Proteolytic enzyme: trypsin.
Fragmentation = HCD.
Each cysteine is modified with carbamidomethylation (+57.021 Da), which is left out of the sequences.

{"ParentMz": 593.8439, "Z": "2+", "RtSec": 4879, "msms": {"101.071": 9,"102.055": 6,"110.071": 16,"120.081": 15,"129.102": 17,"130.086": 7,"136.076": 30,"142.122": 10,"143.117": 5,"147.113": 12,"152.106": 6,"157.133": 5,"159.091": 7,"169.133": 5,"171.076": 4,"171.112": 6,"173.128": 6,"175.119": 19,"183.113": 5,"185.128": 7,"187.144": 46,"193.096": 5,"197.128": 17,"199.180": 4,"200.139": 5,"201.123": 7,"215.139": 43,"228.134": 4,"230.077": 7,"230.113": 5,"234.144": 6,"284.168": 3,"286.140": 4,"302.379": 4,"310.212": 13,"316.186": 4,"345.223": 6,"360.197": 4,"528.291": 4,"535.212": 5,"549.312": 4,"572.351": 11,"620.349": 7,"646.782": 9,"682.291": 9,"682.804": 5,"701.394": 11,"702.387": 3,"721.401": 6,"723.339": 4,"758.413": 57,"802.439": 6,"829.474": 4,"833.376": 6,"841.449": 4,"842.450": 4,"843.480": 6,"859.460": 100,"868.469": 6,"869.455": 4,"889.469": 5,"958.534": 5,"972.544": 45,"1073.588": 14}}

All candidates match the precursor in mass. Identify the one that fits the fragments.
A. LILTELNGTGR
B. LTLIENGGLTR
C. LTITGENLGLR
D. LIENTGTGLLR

C

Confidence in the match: 0.99
Annotation: 175.119 is y1, 345.223 is y3, 572.351 is y5, 701.394 is y6, 758.413 is y7, 859.460 is y8, 972.544 is y9, 1073.588 is y10, 215.139 is b2, 841.449 is y8-H2O, 528.291 is y10-H2O^2, 197.128 is b2-H2O, 310.212 is b3-H2O, 187.144 is a2, 143.117 is internal LG-CO, 171.112 is internal LG, 200.139 is internal NL-CO, 228.134 is internal NL, 316.186 is internal TIT, 102.055 is E immonium, 702.387 is y6 iso1, 842.450 is y8-H2O iso1
Likely co-fragmented peptide: TSEFTAAFVGR [z=2] - 549.312 is y5, 620.349 is y6, 721.401 is y7, 868.469 is y8